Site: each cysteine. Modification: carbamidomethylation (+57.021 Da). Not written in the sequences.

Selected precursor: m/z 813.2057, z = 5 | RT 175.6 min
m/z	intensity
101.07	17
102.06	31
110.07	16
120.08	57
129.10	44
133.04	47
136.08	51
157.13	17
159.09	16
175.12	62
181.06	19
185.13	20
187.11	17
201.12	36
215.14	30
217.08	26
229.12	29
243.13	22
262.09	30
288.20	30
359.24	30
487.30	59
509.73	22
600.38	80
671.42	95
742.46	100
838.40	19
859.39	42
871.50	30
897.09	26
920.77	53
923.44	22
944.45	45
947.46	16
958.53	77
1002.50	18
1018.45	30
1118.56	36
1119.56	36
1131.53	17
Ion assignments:
| m/z | ion |
|---|---|
| 101.07 | Q immonium |
| 102.06 | E immonium |
| 110.07 | H immonium |
| 133.04 | C(cam) immonium |
| 157.13 | internal LA-CO |
| 175.12 | y1 |
| 185.13 | internal LA |
| 201.12 | internal DL-CO |
| 217.08 | internal SE |
| 229.12 | internal DL |
| 243.13 | b4-H2O 2+ |
| 262.09 | b2 |
| 288.20 | y2 |
| 359.24 | y3 |
| 487.30 | y4 |
| 509.73 | b9 2+ |
| 600.38 | y5 |
| 671.42 | y6 |
| 742.46 | y7 |
| 859.39 | b24 3+ |
| 871.50 | y8 |
| 897.09 | b25 3+ |
| 920.77 | b26 3+ |
| 944.45 | b27 3+ |
| 958.53 | y9 |
| 1018.45 | b9 |
| 1118.56 | y10 |
| 1119.56 | y10 isotope |
| 1131.53 | b10 |
Interpretation: NM[Oxidation]KLADDVDLEQVANETHGHVGADLAALCSEAALQAIR
P(correct): 0.90
Other contenders: none found
Molecular formula: C169H277N51O61S2; Calculated mass: 4060.9582 Da; Intensity explained: 79%; Bond coverage: 17 of 37; Protein's organism: Homo sapiens; Observed mass: 4060.992 Da; Order taken from the database: N1-M2, K3-D9, E11-D24

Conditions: Sample organism: Homo sapiens. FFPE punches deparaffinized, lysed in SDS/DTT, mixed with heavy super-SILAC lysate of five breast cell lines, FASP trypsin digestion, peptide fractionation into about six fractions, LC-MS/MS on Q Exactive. Recorded for this sample: material: breast tumour tissue (FFPE) spiked with super-SILAC mix. enzyme=trypsin. Fragmentation type: HCD.